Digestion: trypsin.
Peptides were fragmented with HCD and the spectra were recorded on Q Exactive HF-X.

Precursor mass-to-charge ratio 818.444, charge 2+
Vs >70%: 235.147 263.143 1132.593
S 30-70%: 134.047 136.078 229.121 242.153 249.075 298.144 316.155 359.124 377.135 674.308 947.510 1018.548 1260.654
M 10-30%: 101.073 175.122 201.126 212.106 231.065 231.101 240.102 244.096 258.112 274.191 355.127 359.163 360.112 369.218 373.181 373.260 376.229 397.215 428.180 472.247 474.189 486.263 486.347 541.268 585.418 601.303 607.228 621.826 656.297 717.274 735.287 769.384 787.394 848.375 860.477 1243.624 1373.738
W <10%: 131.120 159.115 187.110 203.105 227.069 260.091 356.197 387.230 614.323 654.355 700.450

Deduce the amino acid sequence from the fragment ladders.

The precursor's neutral mass is 1634.873 Da, given m/z 818.444 and charge 2+.

From the C-terminus, the y series, with water plus one proton (19.018) as its origin:
y1 175.122: +156.104 = R
y2 274.191: +99.069 = V
y3 373.260: +99.069 = V
y4 486.347: +113.087 = L/I
y5 585.418: +99.071 = V
y6 700.450: +115.032 = D
y7 860.477: +160.027 = C(+57.02)
y8 947.510: +87.033 = S
y9 1018.548: +71.038 = A
y10 1132.593: +114.045 = N
y11 1260.654: +128.061 = Q
y12 1373.738: +113.084 = L/I
MH+ exceeds the last y ion by 262.14, corresponding to possibly V + Y

b series, read from the N-terminus, beginning at a proton (1.007):
b2 263.143: +262.136 = possibly V + Y
b3 376.229: +113.086 = L/I

These steps get as far as <262.136>LQNASC[Carbamidomethyl]DVLVVR, leaving the gaps open. Read L as L or I.

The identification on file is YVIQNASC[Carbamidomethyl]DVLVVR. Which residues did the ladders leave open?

262.136 Da is YV, whose residues add up to 262.132.
Whole peptide: calculated 1634.845 Da, measured 1634.873.

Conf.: 0.99
Assignments:
101.073 imm Q
136.078 imm Y
175.122 y1
235.147 a2
242.153 internal IQ
263.143 b2
274.191 y2
356.197 internal IQN
373.260 y3
376.229 b3
486.347 y4
585.418 y5
601.303 b5-17
621.826 y11-18(2+)
700.450 y6
860.477 y7
947.510 y8
1018.548 y9
1132.593 y10
1243.624 y11-17
1260.654 y11
1373.738 y12
Likely interfering peptide: IDSVSGDILQTEQDD (2+, m/z 817.88): y1 134.047, b2 229.121, y2 249.075, b3 316.155, y3 377.135, y5 607.228, b7 674.308, y6 735.287, b8 787.394, y7 848.375